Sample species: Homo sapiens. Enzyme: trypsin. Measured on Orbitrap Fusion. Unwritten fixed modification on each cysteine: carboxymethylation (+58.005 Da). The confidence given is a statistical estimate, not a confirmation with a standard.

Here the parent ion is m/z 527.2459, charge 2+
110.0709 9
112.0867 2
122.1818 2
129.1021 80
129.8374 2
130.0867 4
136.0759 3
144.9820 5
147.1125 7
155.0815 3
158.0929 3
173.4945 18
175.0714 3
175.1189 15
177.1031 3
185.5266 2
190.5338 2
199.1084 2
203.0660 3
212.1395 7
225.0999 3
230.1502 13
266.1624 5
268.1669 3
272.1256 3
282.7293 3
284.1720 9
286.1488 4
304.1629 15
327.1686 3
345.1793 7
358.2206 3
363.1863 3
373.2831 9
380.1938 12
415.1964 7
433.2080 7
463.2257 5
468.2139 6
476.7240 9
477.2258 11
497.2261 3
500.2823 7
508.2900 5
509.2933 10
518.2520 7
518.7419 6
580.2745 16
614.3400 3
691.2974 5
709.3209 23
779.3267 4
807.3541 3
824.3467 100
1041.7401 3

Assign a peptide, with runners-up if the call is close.
TKDEFEER
Certainty: high
Other candidates: none close

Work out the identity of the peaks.
175.1189  y1
304.1629  y2
433.2080  y3
580.2745  y4
709.3209  y5
824.3467  y6
476.7240  y7^2
230.1502  b2
345.1793  b3
158.0929  y1-NH3
286.1488  y2-H2O
415.1964  y3-H2O
691.2974  y5-H2O
468.2139  y7-NH3^2
212.1395  b2-H2O
327.1686  b3-H2O
518.7419  p-NH3^2
112.0867  R-NH3 immonium
477.2258  y7^2 13C

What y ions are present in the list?
y1, y2, y3, y4, y5, y6 and y7.

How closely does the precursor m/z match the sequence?
The expected m/z is 527.2460, making the error -0.2 ppm.

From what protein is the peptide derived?
Eukaryotic translation initiation factor 5B (EIF5B, O60841), residues 783 to 790.